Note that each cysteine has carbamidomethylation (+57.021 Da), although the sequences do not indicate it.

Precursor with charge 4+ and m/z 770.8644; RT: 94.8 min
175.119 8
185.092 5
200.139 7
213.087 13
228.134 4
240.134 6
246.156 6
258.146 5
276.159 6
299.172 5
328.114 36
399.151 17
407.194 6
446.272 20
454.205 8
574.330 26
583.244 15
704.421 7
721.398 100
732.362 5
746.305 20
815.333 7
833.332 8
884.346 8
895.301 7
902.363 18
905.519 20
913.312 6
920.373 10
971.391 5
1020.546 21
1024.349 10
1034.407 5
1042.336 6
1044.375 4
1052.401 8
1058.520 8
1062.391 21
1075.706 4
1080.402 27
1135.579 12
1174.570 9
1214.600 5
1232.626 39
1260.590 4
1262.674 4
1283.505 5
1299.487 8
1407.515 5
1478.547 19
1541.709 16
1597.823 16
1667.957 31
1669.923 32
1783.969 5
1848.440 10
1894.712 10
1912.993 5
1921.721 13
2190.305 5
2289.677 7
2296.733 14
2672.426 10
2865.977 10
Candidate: ESGDHEEEEKEIAALEGERPLPVEMEK (confidence 0.90)
Backbone bonds with an ion: 7 of 26 | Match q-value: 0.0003 | Observed mass: 3079.428 Da
Marked peaks: 258.146: y2-H2O, 276.159: y2, 328.114: b6^2, 407.194: y3, 732.362: y6, 895.301: b8-H2O, 913.312: b8, 1024.349: b9-H2O, 1299.487: b11, 1597.823: y14
Apparently also in the isolation window: SGTAHEYSSCPDDAIFQSLAR, charge 3, m/z 771.35; its peaks: 175.119: y1, 246.156: y2, 446.272: y4, 454.205: b5, 574.330: y5, 583.244: b6, 721.398: y6, 746.305: b7, 905.519: y8, 920.373: b9, 1020.546: y9, 1080.402: b10, 1232.626: y11, 1478.547: b14

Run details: Source species: Rattus norvegicus. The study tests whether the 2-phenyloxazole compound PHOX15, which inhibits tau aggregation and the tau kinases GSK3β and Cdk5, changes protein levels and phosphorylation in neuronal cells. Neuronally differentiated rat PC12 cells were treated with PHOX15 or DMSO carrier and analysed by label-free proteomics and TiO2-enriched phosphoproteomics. The digesting enzyme was trypsin. Tandem mass spectra were obtained on Q Exactive.